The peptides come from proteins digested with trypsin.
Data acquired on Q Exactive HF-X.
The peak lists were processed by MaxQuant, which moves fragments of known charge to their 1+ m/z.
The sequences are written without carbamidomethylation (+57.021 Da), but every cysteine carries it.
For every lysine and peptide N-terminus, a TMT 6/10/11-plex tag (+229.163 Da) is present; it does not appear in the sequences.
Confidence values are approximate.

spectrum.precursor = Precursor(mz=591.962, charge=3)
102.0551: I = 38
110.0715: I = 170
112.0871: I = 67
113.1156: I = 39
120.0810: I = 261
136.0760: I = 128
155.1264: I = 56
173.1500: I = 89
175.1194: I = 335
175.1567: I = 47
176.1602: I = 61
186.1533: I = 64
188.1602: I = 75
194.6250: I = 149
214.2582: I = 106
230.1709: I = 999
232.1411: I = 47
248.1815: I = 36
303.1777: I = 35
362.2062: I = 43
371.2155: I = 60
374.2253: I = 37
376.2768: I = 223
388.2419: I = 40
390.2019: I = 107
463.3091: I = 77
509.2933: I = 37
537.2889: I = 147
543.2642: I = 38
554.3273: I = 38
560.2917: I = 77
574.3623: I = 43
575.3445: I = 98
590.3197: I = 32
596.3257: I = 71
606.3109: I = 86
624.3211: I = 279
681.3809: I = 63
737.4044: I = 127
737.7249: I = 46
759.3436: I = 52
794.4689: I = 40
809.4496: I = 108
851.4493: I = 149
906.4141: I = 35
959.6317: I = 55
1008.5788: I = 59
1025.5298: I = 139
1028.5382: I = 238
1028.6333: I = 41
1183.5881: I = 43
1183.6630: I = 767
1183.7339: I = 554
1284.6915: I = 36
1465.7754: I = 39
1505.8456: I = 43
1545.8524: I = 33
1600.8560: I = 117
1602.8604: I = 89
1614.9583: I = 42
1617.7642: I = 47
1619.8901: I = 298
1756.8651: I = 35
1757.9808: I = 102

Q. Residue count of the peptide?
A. Peptide length = 14 residues.

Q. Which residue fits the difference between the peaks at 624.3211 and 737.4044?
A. That is a gap of 113.0833, so it matches leucine or isoleucine (L/I) (residue mass 113.0841).

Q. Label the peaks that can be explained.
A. y1 (175.1194); y3 (388.2419); y3^2 (194.6250); y5 (560.2917); b2 (374.2253); b3 (537.2889); b4 (624.3211); b5 (737.4044); b6 (851.4493); y3-17 (371.2155); y5-17 (543.2642); y7-17 (759.3436); y8-17 (906.4141); b4-18 (606.3109); a3 (509.2933); a4 (596.3257); imm(E) (102.0551); imm(R-17) (112.0871); imm(F) (120.0810); imm(Y) (136.0760); intact tag (230.1709)

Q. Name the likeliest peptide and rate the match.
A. SGYSLNFSEGDGRR
Estimated confidence: 0.99

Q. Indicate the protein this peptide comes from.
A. Bromodomain adjacent to zinc finger domain protein 2A (BAZ2A, Q9UIF9), residues 1747 to 1760.

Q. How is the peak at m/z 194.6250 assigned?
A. At m/z 194.6250: y3^2, corresponding to the last 3 residues (GRR), charge 2+.